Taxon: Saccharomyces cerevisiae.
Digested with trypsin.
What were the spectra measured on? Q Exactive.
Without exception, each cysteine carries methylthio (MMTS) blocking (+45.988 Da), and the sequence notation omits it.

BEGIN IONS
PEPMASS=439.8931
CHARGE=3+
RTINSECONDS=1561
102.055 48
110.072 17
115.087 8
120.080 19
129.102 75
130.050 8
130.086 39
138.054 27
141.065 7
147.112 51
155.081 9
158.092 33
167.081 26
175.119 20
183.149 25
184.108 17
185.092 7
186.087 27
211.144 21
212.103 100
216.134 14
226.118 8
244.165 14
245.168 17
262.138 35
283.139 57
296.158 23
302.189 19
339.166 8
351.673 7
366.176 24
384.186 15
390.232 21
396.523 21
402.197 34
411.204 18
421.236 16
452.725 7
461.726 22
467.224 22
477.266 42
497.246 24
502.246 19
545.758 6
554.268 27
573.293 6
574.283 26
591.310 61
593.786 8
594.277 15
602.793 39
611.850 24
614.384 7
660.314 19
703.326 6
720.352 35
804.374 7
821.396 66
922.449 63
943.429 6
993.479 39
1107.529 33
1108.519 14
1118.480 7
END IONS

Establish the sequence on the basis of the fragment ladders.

Taking the precursor at m/z 439.8931 with its charge of 3+, we get a neutral mass of 1316.657 Da.

The y series is read from the C-terminus and starts from water plus a proton (19.018):
y1 147.112: +128.094 = K
y2 262.138: +115.026 = D
y3 390.232: +128.094 = K
y4 477.266: +87.034 = S
y5 591.310: +114.044 = N
y6 720.352: +129.042 = E
y7 821.396: +101.044 = T
y8 922.449: +101.053 = T
y9 993.479: +71.030 = A
y10 1107.529: +114.050 = N
Remaining mass between the last y ion and MH+: 210.14 = tentatively L/I + P, order unknown

These singly charged ions give only part of the sequence: [gap 210.14]NATTENSKDK.

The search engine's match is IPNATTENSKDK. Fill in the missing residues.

210.14 = IP (calculated 210.137)
Calculated mass 1316.657 Da; observed 1316.657 Da.

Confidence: high, 99%
What each peak is: {"102.055": "immonium E", "129.102": "y1-H2O", "130.086": "y1-NH3", "147.112": "y1", "158.092": "int. NA-CO", "183.149": "a2", "184.108": "int. PN-CO", "186.087": "int. NA", "211.144": "b2", "212.103": "int. PN", "216.134": "int. SK", "262.138": "y2", "283.139": "int. PNA", "296.158": "y5++", "351.673": "y6-H2O++", "384.186": "int. PNAT", "390.232": "y3", "402.197": "y7-H2O++", "411.204": "y7++", "452.725": "y8-H2O++", "461.726": "y8++", "477.266": "y4", "497.246": "y9++", "545.758": "y10-NH3++", "554.268": "y10++", "573.293": "y5-H2O", "574.283": "y5-NH3", "591.310": "y5", "593.786": "y11-H2O++", "594.277": "y11-NH3++", "602.793": "y11++", "703.326": "y6-NH3", "720.352": "y6", "804.374": "y7-NH3", "821.396": "y7", "922.449": "y8", "993.479": "y9", "1107.529": "y10"}